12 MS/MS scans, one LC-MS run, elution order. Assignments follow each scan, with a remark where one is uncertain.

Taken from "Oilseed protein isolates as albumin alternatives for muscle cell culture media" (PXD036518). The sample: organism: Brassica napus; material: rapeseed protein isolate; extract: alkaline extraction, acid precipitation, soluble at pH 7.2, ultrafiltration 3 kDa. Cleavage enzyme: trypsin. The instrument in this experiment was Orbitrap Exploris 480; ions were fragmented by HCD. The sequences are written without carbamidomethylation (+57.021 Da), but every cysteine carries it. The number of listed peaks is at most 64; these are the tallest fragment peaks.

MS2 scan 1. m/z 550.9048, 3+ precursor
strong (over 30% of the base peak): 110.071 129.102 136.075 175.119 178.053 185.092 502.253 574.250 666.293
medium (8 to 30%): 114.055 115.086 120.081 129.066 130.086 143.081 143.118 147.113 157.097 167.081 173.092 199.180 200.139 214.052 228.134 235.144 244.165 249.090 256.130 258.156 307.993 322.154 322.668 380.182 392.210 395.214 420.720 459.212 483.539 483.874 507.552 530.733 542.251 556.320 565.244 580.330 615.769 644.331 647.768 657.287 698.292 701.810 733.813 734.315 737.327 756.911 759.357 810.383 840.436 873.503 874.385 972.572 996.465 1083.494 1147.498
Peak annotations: b2 185.092, imm. H 110.071, y1 175.119, y11-CH4SO^2+ 666.293, y9^2+ 574.250, y9-CH4SO^2+ 542.251, y11^2+ 698.292, b1 114.055, y10-CH4SO^2+ 615.769, y7 874.385, b3 256.130, y12-CH4SO^2+ 701.810, y3 459.212, y10^2+ 647.768, y9-CH4SO 1083.494, y5^2+ 322.668, y3-CH4SO 395.214, y5 644.331, y9 1147.498, y8^2+ 530.733, y5-CH4SO 580.330, y7-CH4SO 810.383, a2 157.097, y8-CH4SO 996.465, y6^2+ 380.182, y6 759.357, y12^2+ iso1 734.315, y2 322.154, a3 228.134, y9-H2O^2+ 565.244, y12^2+ 733.813, b2-H2O 167.081, y2-CH4SO 258.156
First choice: [+42.0106]-AAATM[+15.9949]SWDDGKHM[+15.9949]R
Match confidence: 0.99
Theoretical neutral mass: 1649.6926 Da
Precursor neutral mass: 1649.693 Da
Residues the ladder does not order: G10-K11

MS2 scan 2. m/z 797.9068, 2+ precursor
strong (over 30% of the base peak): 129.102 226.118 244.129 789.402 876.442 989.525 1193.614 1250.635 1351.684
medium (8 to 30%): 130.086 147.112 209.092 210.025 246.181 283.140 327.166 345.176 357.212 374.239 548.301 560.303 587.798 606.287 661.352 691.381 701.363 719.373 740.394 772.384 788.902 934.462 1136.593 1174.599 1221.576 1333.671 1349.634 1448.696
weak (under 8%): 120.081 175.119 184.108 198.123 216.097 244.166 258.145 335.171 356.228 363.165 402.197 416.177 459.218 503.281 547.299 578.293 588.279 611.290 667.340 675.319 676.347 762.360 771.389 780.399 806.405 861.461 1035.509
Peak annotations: y13 1351.684, y1-H2O 129.102, y12 1250.635, y8 876.442, y9 989.525, b2-H2O 226.118, b2 244.129, y7 789.402, y11 1193.614, parent-H2O^2+ 788.902, y6 661.352, b3 345.176, y10 1136.593, y1 147.112, y14^2+ 740.394, y5 560.303, b7 719.373, y2 246.181, b6 606.287, y1-NH3 130.086, b12 1221.576, b13 1349.634, y3 374.239, y13-H2O 1333.671, b14 1448.696, b3-H2O 327.166, y7-NH3 772.384, b9 934.462, y3-NH3 357.212, a7 691.381, b7-H2O 701.363, b8 806.405, TGGF internal 363.165, b10 1035.509, b6-H2O 588.279, b4 402.197, b5 459.218, a6 578.293, SQ internal 216.097, y3-H2O 356.228, b13^2+ 675.319, y4 503.281, b12^2+ 611.290, y13^2+ 676.347, QTGE internal 416.177, imm. F 120.081, y13-H2O^2+ 667.340
First choice: DKTGGFLSQTGEQVK
Match confidence: 0.99
Theoretical neutral mass: 1593.7999 Da
Precursor neutral mass: 1593.799 Da
Residues the ladder does not order: none

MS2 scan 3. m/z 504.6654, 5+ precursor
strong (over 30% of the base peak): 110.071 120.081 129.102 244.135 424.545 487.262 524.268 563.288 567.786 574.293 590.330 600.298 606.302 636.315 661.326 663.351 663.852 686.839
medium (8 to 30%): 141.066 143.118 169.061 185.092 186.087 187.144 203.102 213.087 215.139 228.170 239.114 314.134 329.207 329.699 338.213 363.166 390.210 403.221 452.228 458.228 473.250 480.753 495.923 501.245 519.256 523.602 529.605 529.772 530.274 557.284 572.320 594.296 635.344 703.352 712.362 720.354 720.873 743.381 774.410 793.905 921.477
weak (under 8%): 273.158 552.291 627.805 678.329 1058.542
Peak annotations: y11^2+ 567.786, y13^2+ 686.839, y12^2+ 636.315, imm. H 110.071, b5 590.330, y12^3+ 424.545, imm. F 120.081, y17^3+ 606.302, y16^3+ 563.288, y10^2+ 524.268, y15^3+ 529.605, y14^2+ 743.381, y15^2+ 793.905, b5-H2O 572.320, TI-CO internal 187.144, y13^3+ 458.228, y14^3+ 495.923, y9^2+ 480.753, TT-H2O internal 185.092, TH internal 239.114, TT internal 203.102, b2 228.170, TI internal 215.139, FNT internal 363.166, y12-NH3^2+ 627.805, y13-NH3^2+ 678.329
First choice: VKFNTIETTLTHSSGPASYGRPR
Match confidence: 0.99
Theoretical neutral mass: 2518.2928 Da
Precursor neutral mass: 2518.291 Da
Residues the ladder does not order: V1-K2, F3-T5, G15-R23

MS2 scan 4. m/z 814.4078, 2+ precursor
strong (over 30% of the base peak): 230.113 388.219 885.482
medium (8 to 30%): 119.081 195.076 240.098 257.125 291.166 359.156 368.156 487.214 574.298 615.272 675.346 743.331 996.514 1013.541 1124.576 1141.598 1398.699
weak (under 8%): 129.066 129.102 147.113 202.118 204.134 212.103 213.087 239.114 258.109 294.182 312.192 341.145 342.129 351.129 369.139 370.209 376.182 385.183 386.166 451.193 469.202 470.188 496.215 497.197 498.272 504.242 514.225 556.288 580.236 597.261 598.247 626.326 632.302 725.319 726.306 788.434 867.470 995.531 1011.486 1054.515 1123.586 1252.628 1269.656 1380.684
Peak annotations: y4 388.219, y8 885.482, b2 230.113, y5 574.298, y6 675.346, b3 359.156, y12 1398.699, QE-H2O internal 240.098, y9-NH3 996.514, b5 615.272, b4 487.214, y3 291.166, y9 1013.541, b6 743.331, y10 1141.598, QEQ-H2O internal 368.156, QQ internal 257.125, y10-NH3 1124.576, y2 204.134, QE internal 258.109, y4-H2O 370.209, y11 1269.656, y9-H2O 995.531, b2-H2O 212.103, QEQ internal 386.166, y8-H2O 867.470, QQQ internal 385.183, b6-NH3 726.306, b3-H2O 341.145, PLT internal 312.192, b6-H2O 725.319, y11-NH3 1252.628, QEQQ internal 514.225, b5-H2O 597.261, b5-NH3 598.247, y11-H2O^2+ 626.326, y5-H2O 556.288, a2 202.118, y9-H2O^2+ 498.272, y7 788.434, b4-H2O 469.202, b3-NH3 342.129, b9 1054.515, b2-NH3 213.087, b4-NH3 470.188, y1-H2O 129.102, PLT-H2O internal 294.182, y12-H2O 1380.684, y10-H2O 1123.586, y1 147.113
First choice: TQEQQQPLTWPSGK
Match confidence: 0.99
Theoretical neutral mass: 1626.8002 Da
Precursor neutral mass: 1626.801 Da
Residues the ladder does not order: T1-Q2

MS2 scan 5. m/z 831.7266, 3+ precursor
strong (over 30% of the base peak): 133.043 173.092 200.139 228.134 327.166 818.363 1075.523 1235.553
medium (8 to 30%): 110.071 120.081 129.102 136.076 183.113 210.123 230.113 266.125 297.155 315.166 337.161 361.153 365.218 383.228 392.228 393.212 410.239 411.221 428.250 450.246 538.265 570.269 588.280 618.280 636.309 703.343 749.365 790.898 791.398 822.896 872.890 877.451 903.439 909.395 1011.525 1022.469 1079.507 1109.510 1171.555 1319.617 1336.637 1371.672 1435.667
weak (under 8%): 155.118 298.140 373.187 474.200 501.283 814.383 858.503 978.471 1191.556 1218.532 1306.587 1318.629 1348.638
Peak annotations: y9 818.363, b3 266.125, y1-H2O 129.102, b4 337.161, imm. H 110.071, imm. Y 136.076, b7 636.309, y18^2+ 872.890, imm. F 120.081, b10 877.451, y21^2+ 1022.469, b5 450.246, y13 1191.556, y14 1306.587
First choice: AGHAIDAIGAYFDTGSKPGGDSNSGK
Match confidence: 0.90
Theoretical neutral mass: 2492.1568 Da
Precursor neutral mass: 2492.158 Da
Residues the ladder does not order: A1-H3, D6-A7, G9-A10, Y11-F12, T14-K17, P18-K26

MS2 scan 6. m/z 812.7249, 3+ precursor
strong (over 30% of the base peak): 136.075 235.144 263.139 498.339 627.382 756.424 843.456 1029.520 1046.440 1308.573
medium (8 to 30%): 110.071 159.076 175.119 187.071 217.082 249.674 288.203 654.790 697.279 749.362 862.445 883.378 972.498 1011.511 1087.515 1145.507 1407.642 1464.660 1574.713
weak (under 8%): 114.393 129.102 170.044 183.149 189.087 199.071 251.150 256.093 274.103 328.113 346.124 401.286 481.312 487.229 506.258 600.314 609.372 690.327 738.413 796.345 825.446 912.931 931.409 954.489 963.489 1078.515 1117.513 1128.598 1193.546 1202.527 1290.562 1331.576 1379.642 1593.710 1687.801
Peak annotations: y9 1029.520, y4 498.339, y7 843.456, a2 235.144, imm. Y 136.075, b11 1308.573, y5 627.382, y6 756.424, b2 263.139, y1 175.119, y8 972.498, GE internal 187.071, b12 1407.642, y9-H2O 1011.511, TD internal 217.082, b7 862.445, b6 749.362, imm. H 110.071, b13 1464.660, y19^2+ 1087.515, y14 1574.713, GE-CO internal 159.076, y2 288.203, b11^2+ 654.790, y4^2+ 249.674, y4-NH3 481.312, b9 1078.515, YSVH internal 487.229, TD-CO internal 189.087, b8 963.489, TD-H2O internal 199.071, HL internal 251.150, y10 1128.598, ESE internal 346.124, GES internal 274.103, y15 1687.801, b10 1193.546, y8-H2O 954.489, GES-H2O internal 256.093, y5-H2O 609.372, b11-H2O 1290.562, y16^2+ 912.931, a12 1379.642, b14 1593.710, y9-H2O^2+ 506.258, y7-H2O 825.446, y3 401.286, y6-H2O 738.413, ESE-H2O internal 328.113
First choice: YVYSVHLTDDDVGESEEPILR
Match confidence: 0.99
Theoretical neutral mass: 2435.1492 Da
Precursor neutral mass: 2435.153 Da
Residues the ladder does not order: Y1-V2, Y3-V5

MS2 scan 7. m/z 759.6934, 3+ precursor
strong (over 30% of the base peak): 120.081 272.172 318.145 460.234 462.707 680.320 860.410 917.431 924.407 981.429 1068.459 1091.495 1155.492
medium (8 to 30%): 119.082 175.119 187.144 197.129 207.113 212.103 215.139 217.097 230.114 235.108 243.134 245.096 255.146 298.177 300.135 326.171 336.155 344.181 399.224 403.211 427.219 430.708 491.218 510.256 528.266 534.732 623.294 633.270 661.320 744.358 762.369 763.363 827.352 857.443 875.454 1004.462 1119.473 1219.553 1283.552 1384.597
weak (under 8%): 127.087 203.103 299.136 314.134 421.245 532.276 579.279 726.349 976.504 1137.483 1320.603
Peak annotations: y6 680.320, y8^2+ 462.707, y2 272.172, imm. F 120.081, y4 460.234, y11 1155.492, y9 981.429, b3-H2O 318.145, y8 924.407, y10 1068.459, y9-CH4SO 917.431, y11-CH4SO 1091.495, y8-CH4SO 860.410, y9^2+ 491.218, TL-CO internal 187.144, TQ internal 230.114, y10-CH4SO 1004.462, a2 207.113, TL internal 215.139, y5 623.294, y7 827.352, b2 235.108, y8-CH4SO^2+ 430.708, b7-H2O 762.369, y12 1283.552, y1 175.119, b2-H2O 217.097, b8-H2O 875.454, TL-H2O internal 197.129, y10^2+ 534.732, y2-NH3 255.146, PM[+15.9949] internal 245.096, b3 336.155, TLE internal 344.181, y13 1384.597, y3 403.211, TQ-H2O internal 212.103, y12-H2O^2+ 633.270, y12-CH4SO 1219.553, LE internal 243.134, b6-H2O 661.320, TLE-H2O internal 326.171, b9-H2O 976.504, y13-CH4SO 1320.603, TT internal 203.103, y11-H2O 1137.483
First choice: FSTLETTLTQSSGPM[+15.9949]GYGMPR
Match confidence: 0.90
Theoretical neutral mass: 2276.0453 Da
Precursor neutral mass: 2276.058 Da
Residues the ladder does not order: F1-S2, L4-L8

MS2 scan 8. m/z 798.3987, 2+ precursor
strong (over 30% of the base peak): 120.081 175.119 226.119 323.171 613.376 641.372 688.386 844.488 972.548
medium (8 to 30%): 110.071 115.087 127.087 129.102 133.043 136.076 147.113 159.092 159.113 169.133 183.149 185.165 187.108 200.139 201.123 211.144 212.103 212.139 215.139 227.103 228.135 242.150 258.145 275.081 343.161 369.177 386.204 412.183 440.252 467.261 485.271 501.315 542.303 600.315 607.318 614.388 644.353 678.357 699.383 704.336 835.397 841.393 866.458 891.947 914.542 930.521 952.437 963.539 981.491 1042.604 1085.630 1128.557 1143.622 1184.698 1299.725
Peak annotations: imm. F 120.081, y1-H2O 129.102, y1 147.113, y10 1128.557, y9 981.491, y2-H2O 258.145, b3 242.150, y8 866.458
First choice: LAGPEFDSFLATAEK
Match confidence: 0.90
Theoretical neutral mass: 1594.7879 Da
Precursor neutral mass: 1594.783 Da
Residues the ladder does not order: L1-G3, P4-E5, S8-E14

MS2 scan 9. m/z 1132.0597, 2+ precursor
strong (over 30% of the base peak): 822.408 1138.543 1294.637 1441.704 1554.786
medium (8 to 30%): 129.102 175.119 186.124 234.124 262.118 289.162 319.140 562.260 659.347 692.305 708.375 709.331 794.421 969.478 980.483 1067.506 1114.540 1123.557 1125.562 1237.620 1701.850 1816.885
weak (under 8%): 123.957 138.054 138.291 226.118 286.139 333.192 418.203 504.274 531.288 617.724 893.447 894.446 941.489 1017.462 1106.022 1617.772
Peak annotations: b14 1441.704, y13 1294.637, y11 1138.543, b7 822.408, y15 1554.786, y16 1701.850, y17 1816.885, y10 1067.506, y12 1237.620, b6 709.331, a2 234.124, parent-NH3^2+ 1123.557, GK internal 186.124, y3 289.162, b5 562.260, b2 262.118, a7 794.421, y9 980.483, b3 319.140, y1 175.119, b6-NH3 692.305, b8 969.478, y6 659.347, b10 1125.562, y8 iso1 894.446, y8 893.447, a8 941.489, y5 531.288, y4 418.203, FGK internal 333.192
First choice: NFGKDFIFGVASSAYQIEGGR
Match confidence: 0.50
Could also be: NFGKDFLFGVASSAYQIEGGR (0.50)
These differ only by I and L, which have the same mass.
Precursor neutral mass: 2262.105 Da

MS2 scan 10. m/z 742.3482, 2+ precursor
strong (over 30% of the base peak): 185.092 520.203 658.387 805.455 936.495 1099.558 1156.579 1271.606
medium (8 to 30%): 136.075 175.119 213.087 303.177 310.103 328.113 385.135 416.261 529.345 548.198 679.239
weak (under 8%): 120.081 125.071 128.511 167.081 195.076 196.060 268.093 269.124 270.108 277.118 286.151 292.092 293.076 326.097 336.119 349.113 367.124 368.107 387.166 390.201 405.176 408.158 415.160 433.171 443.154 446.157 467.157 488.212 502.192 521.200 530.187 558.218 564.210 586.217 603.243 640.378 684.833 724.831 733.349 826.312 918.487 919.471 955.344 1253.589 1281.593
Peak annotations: y7 936.495, y6 805.455, y9 1156.579, y10 1271.606, a2 185.092, y8 1099.558, a5 520.203, y5 658.387, b2 213.087, b4 385.135, b5 548.198, b3 328.113, y4 529.345, y1 175.119, y3 416.261, y2 303.177, imm. Y 136.075, b3-H2O 310.103, b6 679.239, PDG internal 270.108, b4-H2O 367.124, y11^2+ 684.833, y2-NH3 286.151, PDGY internal 433.171, DGY internal 336.119, b5-H2O 530.187, b7 826.312, imm. F 120.081, b2-H2O 195.076, MFE internal 408.158, FEL internal 390.201, y10-H2O 1253.589, FE internal 277.118, PDGYM internal 564.210, y5-H2O 640.378, y7-NH3 919.471, DGYM internal 467.157, b8 955.344, y7-H2O 918.487
First choice: DPDGYMFELIQR
Match confidence: 0.99
Theoretical neutral mass: 1482.6813 Da
Precursor neutral mass: 1482.682 Da
Residues the ladder does not order: none

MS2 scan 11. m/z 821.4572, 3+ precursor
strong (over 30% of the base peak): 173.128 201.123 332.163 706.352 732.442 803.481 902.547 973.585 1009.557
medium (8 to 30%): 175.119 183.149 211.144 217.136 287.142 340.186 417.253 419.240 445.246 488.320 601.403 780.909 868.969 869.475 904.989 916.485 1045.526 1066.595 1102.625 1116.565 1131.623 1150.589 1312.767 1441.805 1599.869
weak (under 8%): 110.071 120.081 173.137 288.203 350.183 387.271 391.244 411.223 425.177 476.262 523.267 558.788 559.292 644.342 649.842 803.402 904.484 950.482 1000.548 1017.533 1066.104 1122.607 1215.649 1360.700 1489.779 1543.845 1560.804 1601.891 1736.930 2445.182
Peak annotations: a2 173.128, b2 201.123, y7 803.481, b3 332.163, y19^2+ 1009.557, y6 732.442, y8 902.547, y9 973.585, y12 1312.767, y5 601.403, y4 488.320, y10 1102.625, y21^2+ 1131.623, y15 1599.869, y16^2+ iso1 869.475, IP-CO internal 183.149, b11 1150.589, b4 445.246, y17^2+ iso1 904.989, y1 175.119, PIAH internal 419.240, EPL internal 340.186, y13 1441.805, IP internal 211.144, a4 417.253, y16^2+ 868.969, b15^2+ 780.909, y16 1736.930, imm. H 110.071, b15 1560.804, y17^2+ 904.484, y3 387.271, y20^2+ 1066.104, PLEA internal 411.223, y19-H2O^2+ 1000.548, HGTE internal 425.177, b14 1489.779, PIAHG internal 476.262, y21-H2O^2+ 1122.607, y2 288.203
First choice: TVMIPIAHGTEPLEAVAMITVLR
Match confidence: 0.99
Theoretical neutral mass: 2461.3437 Da
Precursor neutral mass: 2461.350 Da
Residues the ladder does not order: T1-V2, P5-I6, G9-T10, P12-L13

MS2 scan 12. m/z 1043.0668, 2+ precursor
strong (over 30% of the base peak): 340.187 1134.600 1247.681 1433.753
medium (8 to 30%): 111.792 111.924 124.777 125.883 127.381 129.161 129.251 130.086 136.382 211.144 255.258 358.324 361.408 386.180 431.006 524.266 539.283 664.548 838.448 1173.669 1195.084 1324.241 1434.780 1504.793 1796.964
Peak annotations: y10 1134.600, b3 340.187, y11 1247.681, y12 1433.753, PELQA internal 539.283, y4 524.266, y13 1504.793, QAW internal 386.180, b7 838.448, b2 211.144, y1-NH3 130.086
First choice: LPELQAWLPLSALEFTEK
Match confidence: 0.90
Theoretical neutral mass: 2084.1194 Da
Precursor neutral mass: 2084.119 Da
Residues the ladder does not order: L1-P2, L4-Q5, P9-E14, F15-K18